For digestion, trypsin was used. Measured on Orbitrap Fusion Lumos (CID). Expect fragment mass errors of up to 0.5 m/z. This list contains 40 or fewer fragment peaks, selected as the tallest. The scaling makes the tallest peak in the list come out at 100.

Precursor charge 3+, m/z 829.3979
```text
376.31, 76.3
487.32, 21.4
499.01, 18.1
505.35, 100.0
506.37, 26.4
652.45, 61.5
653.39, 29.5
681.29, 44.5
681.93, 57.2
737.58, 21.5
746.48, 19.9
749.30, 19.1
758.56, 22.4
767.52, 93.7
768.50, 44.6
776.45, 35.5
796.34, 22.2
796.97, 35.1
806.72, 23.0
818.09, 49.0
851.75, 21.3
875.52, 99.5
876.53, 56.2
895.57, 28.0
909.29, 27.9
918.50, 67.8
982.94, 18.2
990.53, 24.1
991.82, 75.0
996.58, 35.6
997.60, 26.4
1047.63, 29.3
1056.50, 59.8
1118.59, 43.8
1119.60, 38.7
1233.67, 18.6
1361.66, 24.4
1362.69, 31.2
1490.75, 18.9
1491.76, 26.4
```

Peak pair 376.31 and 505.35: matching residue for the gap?
The residue matching the gap of 129.04 is glutamate (E), residue mass 129.04.

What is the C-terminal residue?
K = lysine.

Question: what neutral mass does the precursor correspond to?
By the relation M = (m/z − 1.00728) × 3, M is 2485.172 Da.

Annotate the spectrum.
ion	m/z
y1	376.31
y2	505.35
y3	652.45
y4	767.52
y5	895.57
y6	996.58
y6^2	499.01
y10^2	749.30
y11^2	806.72
b5	776.45
b6	875.52
b7	990.53
b8	1118.59
b10	1361.66
b10^2	681.29
b11	1490.75
b12^2	796.34
b15^2	991.82
y2-H2O	487.32
y2 M+1	506.37
y3 M+1	653.39
y4 M+1	768.50
b6 M+1	876.53
y6 M+1	997.60
b8 M+1	1119.60

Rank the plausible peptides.
1. [TMT6plex]-SLC[Carbamidomethyl]GEVDQNEETQDFEK[TMT6plex] 0.99

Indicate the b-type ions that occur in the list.
b5, b6, b7, b8, b10, b11, b12 and b15.

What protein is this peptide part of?
Lysine-specific demethylase 2A (KDM2A, Q9Y2K7), residues 621 to 637.

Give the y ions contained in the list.
y1, y2, y3, y4, y5, y6, y10 and y11.

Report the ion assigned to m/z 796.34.
m/z 796.34 is b12^2: the first 12 residues (SLCGEVDQNEET), charge 2+.